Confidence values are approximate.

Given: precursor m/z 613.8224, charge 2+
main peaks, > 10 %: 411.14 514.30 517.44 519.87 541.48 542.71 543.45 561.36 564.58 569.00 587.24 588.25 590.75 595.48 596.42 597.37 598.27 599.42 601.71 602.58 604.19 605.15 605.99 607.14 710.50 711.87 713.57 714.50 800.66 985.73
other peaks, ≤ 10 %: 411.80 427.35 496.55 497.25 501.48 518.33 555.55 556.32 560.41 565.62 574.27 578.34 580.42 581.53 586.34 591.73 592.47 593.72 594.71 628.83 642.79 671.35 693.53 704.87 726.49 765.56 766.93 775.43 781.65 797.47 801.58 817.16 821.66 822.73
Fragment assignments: 605.15 (precursor-H2O++), 713.57 (y7), 800.66 (y8), 517.44 (y5), 985.73 (y10), 710.50 (b8), 599.42 (y6-NH3), 714.50 (y7 M+1), 514.30 (b6), 427.35 (b5), 801.58 (y8 M+1), 518.33 (y5 M+1), 693.53 (b8-NH3), 497.25 (b6-NH3), 496.55 (b6-H2O)
Matches: {"AAVNASPVPSGEK": 0.99}
Chemical formula: C52H87N15O19
Theoretical neutral mass: 1225.6303 Da
Precursor error: -0.0 ppm
Cleavages seen: 4 of 12
From protein: Uncharacterized protein (SELMODRAFT_109958, D8S6N9)
Protein positions: 2-14
Taxon: Selaginella moellendorffii
Observed mass: 1225.630 Da
Residues the ladder does not order: A1-V3, N4-A5, P7-V8, P9-K13

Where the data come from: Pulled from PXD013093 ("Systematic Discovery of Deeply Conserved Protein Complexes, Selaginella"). Sample species: Selaginella moellendorffii. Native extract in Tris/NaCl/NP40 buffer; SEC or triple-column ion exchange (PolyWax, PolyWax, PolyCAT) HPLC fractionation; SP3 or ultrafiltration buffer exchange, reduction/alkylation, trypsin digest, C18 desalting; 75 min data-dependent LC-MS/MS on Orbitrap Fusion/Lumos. The digest was prepared with trypsin. MS/MS acquired on Orbitrap Fusion Lumos. MS2 resolution: low (0.5 m/z tolerance).